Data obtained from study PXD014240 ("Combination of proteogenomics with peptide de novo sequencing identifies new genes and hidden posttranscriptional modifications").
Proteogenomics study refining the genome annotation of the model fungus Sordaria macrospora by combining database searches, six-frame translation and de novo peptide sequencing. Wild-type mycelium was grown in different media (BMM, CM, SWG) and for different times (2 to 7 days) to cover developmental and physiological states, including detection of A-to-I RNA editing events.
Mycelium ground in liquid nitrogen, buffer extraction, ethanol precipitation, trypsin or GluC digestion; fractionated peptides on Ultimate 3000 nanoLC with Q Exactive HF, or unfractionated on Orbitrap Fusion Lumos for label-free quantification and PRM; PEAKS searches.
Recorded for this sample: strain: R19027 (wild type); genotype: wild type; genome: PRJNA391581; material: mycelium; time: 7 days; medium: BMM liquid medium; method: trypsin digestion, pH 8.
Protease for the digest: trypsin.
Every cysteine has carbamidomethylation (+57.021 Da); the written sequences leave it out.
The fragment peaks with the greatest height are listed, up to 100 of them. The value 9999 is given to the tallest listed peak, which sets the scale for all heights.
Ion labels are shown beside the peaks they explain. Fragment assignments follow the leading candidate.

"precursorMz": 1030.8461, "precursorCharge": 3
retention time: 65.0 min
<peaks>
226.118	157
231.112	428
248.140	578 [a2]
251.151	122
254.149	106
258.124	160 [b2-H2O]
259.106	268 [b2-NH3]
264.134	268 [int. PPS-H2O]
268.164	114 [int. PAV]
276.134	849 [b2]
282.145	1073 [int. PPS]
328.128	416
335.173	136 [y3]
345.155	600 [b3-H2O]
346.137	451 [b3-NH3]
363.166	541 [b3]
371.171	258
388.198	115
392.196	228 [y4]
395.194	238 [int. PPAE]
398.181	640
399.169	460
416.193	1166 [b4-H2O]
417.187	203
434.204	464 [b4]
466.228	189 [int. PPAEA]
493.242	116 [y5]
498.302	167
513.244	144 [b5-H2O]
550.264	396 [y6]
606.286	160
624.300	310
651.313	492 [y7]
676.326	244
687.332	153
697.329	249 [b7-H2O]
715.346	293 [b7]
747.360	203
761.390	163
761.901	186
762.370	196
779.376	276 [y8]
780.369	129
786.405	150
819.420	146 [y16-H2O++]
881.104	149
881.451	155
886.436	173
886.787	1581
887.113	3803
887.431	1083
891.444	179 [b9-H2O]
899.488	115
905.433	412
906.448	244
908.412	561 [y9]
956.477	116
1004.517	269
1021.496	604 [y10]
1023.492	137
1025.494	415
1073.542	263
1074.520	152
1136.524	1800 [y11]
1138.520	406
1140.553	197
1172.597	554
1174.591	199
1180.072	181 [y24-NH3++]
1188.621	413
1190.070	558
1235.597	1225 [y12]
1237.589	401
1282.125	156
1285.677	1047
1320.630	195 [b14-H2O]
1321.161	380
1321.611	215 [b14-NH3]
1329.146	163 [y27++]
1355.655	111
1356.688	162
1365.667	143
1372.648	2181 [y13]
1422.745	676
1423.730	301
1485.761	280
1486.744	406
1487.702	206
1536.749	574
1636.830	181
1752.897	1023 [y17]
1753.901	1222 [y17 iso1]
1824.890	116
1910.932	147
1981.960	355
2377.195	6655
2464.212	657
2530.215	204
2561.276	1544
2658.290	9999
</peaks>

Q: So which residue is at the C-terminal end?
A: Residue: lysine (K).

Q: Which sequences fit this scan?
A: QFSAPPSPPAEASAPAVIHVDIEQTGTGGMK
Reliability: 99%